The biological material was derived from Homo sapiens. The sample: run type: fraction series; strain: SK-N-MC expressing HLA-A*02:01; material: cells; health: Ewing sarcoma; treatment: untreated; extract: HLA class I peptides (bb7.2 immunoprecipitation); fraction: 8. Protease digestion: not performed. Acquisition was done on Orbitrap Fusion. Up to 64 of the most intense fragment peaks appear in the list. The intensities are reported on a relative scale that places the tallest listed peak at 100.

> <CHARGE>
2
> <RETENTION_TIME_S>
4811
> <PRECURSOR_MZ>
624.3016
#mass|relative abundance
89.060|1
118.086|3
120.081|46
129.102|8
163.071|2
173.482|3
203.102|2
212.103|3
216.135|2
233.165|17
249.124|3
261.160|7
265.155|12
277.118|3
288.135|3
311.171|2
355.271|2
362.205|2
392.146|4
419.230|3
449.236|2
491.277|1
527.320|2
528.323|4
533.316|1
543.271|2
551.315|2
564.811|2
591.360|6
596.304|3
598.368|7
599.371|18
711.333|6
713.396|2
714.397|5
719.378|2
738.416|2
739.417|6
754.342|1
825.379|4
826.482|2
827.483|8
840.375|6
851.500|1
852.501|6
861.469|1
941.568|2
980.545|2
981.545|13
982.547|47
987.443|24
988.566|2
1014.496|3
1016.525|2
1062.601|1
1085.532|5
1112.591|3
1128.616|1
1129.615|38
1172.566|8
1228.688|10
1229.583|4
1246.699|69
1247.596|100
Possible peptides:
#1 FLFEDFSKASG (very strong)
Theoretical neutral mass: 1246.5870 Da
Bonds covered: 9 of 10
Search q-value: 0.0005
Protein: Sigma intracellular receptor 2 (TMEM97, Q5BJF2)
Protein's organism: Homo sapiens
Assigned peaks: [(120.081, "imm(F)"), (163.071, "y2"), (233.165, "a2"), (261.160, "b2"), (362.205, "y4"), (392.146, "int. FED"), (449.236, "y5"), (543.271, "b9^2"), (596.304, "y6"), (711.333, "y7"), (840.375, "y8"), (987.443, "y9"), (1014.496, "b8"), (1085.532, "b9"), (1172.566, "b10"), (1247.596, "parent")]
Probably co-isolated: KLIGDPNLEFV (2+, m/z 622.85): y1 118.086, y2 265.155, b3 355.271, b5 527.320, b7 738.416, b8 851.500, b9 980.545